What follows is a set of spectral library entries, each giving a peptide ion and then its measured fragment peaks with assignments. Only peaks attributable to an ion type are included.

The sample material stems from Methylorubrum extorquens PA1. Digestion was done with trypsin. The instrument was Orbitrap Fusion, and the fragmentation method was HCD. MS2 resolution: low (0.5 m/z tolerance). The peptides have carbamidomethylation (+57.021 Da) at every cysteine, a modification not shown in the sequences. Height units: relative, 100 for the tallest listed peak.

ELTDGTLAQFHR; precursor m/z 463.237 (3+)
120.2 85 Imm-F
175.1 52 y1
215.1 67 a2
386.3 38 y6++
459.2 49 y3 or b4
465.3 28 y8++ or b9++
587.4 55 y4
588.5 16 y4 13C
658.4 100 y5
659.3 30 y5 13C
771.4 27 y6
Confidence: 99%

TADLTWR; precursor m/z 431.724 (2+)
145.1 100 a2
155.0 2 b2-H2O
158.1 2 y1-NH3
159.2 7 Imm-W
173.0 38 b2
175.2 13 y1
260.0 3 a3
270.0 6 b3-H2O
288.1 20 b3
344.1 6 y2-NH3
361.0 11 y2
445.2 4 y3-NH3
462.3 23 y3
463.2 4 y3 13C
575.4 34 y4
576.2 7 y4 13C
672.4 5 y5-H2O
690.4 78 y5
691.4 18 y5 13C
761.5 12 y6
762.4 2 y6 13C
Confidence: 99%